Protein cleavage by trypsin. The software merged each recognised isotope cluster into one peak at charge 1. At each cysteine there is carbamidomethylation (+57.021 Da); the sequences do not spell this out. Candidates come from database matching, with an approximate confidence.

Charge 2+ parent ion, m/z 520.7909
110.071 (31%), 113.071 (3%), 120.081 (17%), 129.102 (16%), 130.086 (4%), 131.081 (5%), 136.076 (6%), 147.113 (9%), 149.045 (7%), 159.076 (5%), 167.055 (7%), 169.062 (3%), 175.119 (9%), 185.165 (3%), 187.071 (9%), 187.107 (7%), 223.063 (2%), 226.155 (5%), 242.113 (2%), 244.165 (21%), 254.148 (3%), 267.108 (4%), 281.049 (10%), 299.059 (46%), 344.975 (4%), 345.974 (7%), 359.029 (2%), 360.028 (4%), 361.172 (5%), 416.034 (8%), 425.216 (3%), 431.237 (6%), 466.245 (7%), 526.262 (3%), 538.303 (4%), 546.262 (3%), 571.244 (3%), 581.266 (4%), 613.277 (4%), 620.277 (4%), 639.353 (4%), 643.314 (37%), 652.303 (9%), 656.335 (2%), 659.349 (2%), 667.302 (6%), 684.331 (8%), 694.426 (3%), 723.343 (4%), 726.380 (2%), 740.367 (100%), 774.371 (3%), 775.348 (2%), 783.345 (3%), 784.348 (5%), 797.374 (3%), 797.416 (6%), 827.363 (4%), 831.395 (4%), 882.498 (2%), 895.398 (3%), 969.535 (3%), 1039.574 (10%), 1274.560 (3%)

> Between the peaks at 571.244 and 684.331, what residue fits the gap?
The spacing of 113.087 matches leucine or isoleucine (L/I), whose residue mass is 113.084.

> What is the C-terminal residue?
K = lysine.

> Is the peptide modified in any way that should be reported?
No modifications to list.

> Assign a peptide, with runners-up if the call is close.
ASTSSHLIPK (99%)

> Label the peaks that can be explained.
110.071 (Imm-H) | 129.102 (y1-H2O) | 130.086 (y1-NH3) | 131.081 (a2) | 147.113 (y1) | 159.076 (b2) | 226.155 (y2-H2O) | 242.113 (b3-H2O) | 244.165 (y2) | 571.244 (b6) | 656.335 (a7) | 684.331 (b7) | 694.426 (y6) | 797.416 (b8) | 882.498 (y8) | 969.535 (y9)

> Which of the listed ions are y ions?
y1, y2, y6, y8 and y9.

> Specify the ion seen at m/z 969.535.
The peak at m/z 969.535 is y9: the last 9 residues (STSSHLIPK), charge 1+.